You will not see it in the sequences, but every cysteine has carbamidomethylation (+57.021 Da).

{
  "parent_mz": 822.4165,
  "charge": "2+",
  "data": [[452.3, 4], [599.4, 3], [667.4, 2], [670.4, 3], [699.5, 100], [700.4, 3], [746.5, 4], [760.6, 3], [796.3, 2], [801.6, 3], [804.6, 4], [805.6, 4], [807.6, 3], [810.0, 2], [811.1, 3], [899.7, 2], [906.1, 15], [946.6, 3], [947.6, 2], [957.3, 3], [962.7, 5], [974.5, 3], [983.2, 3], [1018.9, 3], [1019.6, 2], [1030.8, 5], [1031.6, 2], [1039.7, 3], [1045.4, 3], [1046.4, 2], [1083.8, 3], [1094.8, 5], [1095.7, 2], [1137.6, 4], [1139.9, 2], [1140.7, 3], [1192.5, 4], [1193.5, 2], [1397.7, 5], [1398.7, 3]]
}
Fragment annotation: 452.3 y4 | 599.4 y5 | 670.4 b5 | 699.5 y11++ | 746.5 y6 | 974.5 y8 | 1137.6 y9 | 1192.5 b9 | 1193.5 b9 iso1 | 1397.7 y11 | 1398.7 y11 iso1
Putative peptide: FVPYYDLFM[Oxidation]PSLK[Label:13C(6)15N(2)] (0.99)
Mods: oxidation on M9 and a heavy SILAC label on K13; Chemical formula: C75[13C]6H114N12[15N]2O20S; Precursor mass error: -0.7 ppm; Bond coverage: 6 of 12; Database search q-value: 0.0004; Precursor neutral mass: 1642.818 Da

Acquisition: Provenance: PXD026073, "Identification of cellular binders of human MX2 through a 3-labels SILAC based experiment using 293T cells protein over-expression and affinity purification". Taxonomy: Homo sapiens. Conditions of this sample: strain: 293T; material: cell lysate; extract: streptavidin affinity purification. The enzyme used for digestion was trypsin. The experiment used LTQ Orbitrap Velos as its mass spectrometer. Fragments were measured at unit resolution, so match them within 0.5 m/z.